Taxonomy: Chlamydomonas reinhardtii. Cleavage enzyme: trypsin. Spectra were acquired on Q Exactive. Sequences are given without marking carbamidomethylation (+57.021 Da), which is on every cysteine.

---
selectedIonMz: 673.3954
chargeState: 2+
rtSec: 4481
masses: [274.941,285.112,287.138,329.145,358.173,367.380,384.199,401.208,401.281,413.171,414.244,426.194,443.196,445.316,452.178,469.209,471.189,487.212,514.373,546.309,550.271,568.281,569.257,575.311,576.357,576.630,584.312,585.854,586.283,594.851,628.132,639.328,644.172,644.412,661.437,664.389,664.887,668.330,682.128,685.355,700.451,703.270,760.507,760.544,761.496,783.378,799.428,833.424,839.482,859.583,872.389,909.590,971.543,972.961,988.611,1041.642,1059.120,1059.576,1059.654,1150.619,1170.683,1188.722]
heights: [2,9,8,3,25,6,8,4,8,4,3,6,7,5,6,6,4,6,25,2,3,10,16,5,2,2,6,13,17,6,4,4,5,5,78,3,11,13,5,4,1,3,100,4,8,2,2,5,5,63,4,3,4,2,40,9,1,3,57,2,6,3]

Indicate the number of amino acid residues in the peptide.
12 residues.

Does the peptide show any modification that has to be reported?
Modifications to report: none.

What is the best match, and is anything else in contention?
1. TGQAEVVFLLLR | secure, 99%

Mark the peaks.
760.507 y6+, 661.437 y5+, 859.583 y7+, 1059.654 y9+, 988.611 y8+, 514.373 y4+, 358.173 b4+, 586.283 b6+, 569.257 b6-NH3+, 585.854 y10-NH3++, 668.330 b7-NH3+, 664.887 precursor-NH3++, 568.281 b6-H2O+, 1041.642 y9-H2O+, 401.281 y3+, 287.138 b3+, 469.209 b5-H2O+, 1170.683 y10-NH3+, 487.212 b5+, 644.412 y5-NH3+, 685.355 b7+, 329.145 QAE internal, 664.389 precursor-H2O++

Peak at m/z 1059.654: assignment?
Ion: y9+. m/z: 1059.654. Corresponds to the last 9 residues (AEVVFLLLR), charge 1+.

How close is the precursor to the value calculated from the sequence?
That is an error of -0.2 ppm, since the calculated m/z is 673.3955.